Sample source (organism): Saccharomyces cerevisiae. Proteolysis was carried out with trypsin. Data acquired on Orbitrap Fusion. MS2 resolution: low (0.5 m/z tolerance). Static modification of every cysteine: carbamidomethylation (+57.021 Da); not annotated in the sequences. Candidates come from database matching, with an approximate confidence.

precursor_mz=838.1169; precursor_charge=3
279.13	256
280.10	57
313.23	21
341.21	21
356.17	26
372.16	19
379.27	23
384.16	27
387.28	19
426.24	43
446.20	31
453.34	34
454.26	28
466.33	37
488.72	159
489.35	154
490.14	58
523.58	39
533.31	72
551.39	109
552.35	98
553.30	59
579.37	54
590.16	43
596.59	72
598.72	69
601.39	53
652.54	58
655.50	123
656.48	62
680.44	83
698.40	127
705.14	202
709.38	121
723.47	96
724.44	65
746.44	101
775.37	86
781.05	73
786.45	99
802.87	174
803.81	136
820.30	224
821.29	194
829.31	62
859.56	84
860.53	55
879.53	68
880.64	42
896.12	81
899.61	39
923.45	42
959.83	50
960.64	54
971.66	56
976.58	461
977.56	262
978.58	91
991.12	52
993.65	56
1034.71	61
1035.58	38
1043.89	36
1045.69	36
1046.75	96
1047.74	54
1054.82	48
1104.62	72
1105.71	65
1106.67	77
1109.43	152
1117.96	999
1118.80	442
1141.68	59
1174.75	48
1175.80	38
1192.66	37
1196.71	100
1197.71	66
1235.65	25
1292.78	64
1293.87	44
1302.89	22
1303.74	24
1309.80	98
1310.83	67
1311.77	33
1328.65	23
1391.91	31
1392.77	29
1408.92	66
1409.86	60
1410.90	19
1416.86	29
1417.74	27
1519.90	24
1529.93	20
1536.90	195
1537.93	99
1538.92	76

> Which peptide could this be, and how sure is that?
QILQILDQDELVQPPLDKFPY
How sure: secure, 99%

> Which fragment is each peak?
279.13 [y2], 426.24 [y3], 466.33 [b4-NH3], 579.37 [b5-NH3], 596.59 [b5], 655.50 [b11^2], 705.14 [b12^2], 709.38 [b6], 723.47 [y12^2], 781.05 [y13^2], 879.53 [y7], 880.64 [y7 M+1], 976.58 [y8], 977.56 [y8 M+1], 1104.62 [y9], 1117.96 [b19^2], 1192.66 [y20^2], 1196.71 [b10], 1197.71 [b10 M+1], 1292.78 [b11-NH3], 1293.87 [b11-NH3 M+1], 1309.80 [b11], 1310.83 [b11 M+1], 1408.92 [b12], 1409.86 [b12 M+1], 1519.90 [b13-NH3], 1536.90 [b13], 1537.93 [b13 M+1]

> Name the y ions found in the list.
y2, y3, y7, y8, y9, y12, y13 and y20.